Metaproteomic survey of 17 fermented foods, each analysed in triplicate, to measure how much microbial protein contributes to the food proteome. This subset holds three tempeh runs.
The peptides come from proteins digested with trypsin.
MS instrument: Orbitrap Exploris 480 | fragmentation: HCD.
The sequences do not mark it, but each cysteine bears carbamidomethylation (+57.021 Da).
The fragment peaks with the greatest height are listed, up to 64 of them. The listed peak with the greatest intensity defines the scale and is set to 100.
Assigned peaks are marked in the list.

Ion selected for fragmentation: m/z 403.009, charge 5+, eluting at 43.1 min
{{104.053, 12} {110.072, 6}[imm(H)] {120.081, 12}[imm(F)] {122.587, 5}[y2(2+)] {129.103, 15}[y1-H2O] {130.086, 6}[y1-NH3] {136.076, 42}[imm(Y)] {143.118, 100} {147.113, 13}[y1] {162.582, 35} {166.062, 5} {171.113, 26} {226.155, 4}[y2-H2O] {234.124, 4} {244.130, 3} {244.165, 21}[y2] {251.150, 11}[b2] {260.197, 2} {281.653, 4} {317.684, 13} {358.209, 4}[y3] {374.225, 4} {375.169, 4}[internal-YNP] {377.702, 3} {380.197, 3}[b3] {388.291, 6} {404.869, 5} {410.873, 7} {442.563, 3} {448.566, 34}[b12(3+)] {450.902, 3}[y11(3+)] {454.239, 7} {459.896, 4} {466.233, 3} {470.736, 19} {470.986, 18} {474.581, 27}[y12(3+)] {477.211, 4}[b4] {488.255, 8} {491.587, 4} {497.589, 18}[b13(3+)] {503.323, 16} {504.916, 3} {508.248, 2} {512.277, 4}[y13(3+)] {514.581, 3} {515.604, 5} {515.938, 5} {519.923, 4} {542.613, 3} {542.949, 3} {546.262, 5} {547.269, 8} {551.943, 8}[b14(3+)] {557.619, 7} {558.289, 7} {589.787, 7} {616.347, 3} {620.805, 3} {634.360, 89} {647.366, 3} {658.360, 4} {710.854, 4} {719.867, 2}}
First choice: LHEN[Ammonia-loss]IARPSRADFYNPK
Probability correct: 80%
Neutral mass: 2010.009 Da